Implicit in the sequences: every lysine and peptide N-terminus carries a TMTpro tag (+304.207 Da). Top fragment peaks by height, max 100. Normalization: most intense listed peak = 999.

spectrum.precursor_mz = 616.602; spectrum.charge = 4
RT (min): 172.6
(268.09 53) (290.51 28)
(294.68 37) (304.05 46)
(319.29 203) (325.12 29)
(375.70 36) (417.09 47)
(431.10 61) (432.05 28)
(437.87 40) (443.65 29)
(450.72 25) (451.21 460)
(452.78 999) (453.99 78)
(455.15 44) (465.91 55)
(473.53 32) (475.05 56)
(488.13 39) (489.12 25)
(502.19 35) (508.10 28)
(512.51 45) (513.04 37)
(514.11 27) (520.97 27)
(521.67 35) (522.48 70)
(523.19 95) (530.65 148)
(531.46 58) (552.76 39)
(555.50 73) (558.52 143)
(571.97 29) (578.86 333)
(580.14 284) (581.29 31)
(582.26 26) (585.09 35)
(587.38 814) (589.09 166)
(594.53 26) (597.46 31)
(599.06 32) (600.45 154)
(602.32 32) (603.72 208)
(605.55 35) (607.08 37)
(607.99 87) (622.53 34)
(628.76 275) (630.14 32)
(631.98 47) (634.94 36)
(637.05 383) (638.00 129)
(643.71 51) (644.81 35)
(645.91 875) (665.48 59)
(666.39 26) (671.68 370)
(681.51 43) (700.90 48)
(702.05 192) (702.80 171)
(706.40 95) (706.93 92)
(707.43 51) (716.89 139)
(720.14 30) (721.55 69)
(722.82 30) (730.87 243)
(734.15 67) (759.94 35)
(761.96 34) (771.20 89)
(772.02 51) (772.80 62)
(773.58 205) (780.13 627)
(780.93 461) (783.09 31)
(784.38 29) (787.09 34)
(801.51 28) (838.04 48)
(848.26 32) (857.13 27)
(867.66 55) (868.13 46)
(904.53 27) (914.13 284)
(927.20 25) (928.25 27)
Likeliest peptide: ALVGDTSDNIIGVPGIGEK
Certainty: 0.99
Competing matches: none close
Modifications: only the fixed ones; Elemental formula: C96[13C]14H185N23[15N]4O35; Theoretical neutral mass: 2462.3877 Da; Matched intensity: 50%; Bonds covered: 8 of 18; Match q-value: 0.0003; Organism: Bacillus phage; Observed mass: 2462.379 Da; Order taken from the database: A1-N9, P14-I16
Peak identities:
m/z 451.21: y1
m/z 580.14: y2
m/z 637.05: y3
m/z 319.29: y3++
m/z 452.78: y6++
m/z 530.65: y8++
m/z 587.38: y9++
m/z 589.09: b9++
m/z 645.91: b10++
m/z 702.80: b11++
m/z 730.87: b12++
m/z 780.13: b13++
m/z 914.13: b16++
m/z 581.29: y2 13C
m/z 638.00: y3 13C

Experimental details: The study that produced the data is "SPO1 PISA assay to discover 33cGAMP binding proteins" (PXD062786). The biological material was derived from Bacillus phage SPO1. Protein digestion was performed with trypsin. Recorded with CID fragmentation (instrument: Orbitrap Eclipse). Fragment m/z values are accurate only to about 0.5.